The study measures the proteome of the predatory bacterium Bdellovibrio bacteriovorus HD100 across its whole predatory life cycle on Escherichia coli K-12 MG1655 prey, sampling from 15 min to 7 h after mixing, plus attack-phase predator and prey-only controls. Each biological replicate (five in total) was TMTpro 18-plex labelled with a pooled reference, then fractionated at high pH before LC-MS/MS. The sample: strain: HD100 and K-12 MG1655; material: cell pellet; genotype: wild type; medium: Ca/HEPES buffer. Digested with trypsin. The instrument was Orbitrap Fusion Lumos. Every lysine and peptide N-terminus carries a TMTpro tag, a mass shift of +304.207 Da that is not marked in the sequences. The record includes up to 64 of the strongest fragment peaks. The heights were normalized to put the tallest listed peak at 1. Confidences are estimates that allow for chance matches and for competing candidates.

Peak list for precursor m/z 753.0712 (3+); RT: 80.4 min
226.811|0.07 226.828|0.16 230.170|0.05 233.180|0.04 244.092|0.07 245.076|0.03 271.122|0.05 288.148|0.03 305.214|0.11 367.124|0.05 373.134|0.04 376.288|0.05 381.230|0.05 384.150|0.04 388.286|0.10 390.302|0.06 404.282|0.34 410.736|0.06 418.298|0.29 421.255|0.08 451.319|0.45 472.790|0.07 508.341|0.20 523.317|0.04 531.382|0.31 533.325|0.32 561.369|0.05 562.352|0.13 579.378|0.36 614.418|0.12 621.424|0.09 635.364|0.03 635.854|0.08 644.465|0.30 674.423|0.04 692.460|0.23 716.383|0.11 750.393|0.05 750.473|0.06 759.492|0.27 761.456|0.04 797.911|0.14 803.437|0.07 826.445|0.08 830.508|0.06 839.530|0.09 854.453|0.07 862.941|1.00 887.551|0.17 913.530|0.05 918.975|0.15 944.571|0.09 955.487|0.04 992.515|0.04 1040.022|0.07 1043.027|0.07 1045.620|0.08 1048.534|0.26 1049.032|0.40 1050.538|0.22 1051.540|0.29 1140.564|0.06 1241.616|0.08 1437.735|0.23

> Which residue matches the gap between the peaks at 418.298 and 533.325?
Here the gap is 115.027, a match for aspartate (D) with its residue mass of 115.027.

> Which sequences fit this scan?
IDMRPVTNAEYLEFVR
Confidence in the match: high

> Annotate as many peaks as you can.
305.21 [intact tag] | 390.30 [a_1+] | 410.74 [b_4++] | 418.30 [b_1+] | 421.26 [y_3+] | 533.33 [b_2+] | 716.38 [b_10++] | 797.91 [b_11++] | 803.44 [b_4-NH3+] | 826.45 [y_6+] | 854.45 [b_12++] | 862.94 [y_14++] | 918.98 [b_13++] | 955.49 [y_7+] | 992.52 [b_14++] | 1140.56 [y_9+] | 1241.62 [y_10+] | 1437.74 [y_12+]
Probably co-isolated: ILIDQGTQDEFLQK/3 at m/z 752.76, with 451.32 [y_1+] | 531.38 [b_2+] | 579.38 [y_2+] | 644.47 [b_3+] | 692.46 [y_3+] | 759.49 [b_4+] | 839.53 [y_4+] | 887.55 [b_5+] | 944.57 [b_6+] | 1045.62 [b_7+]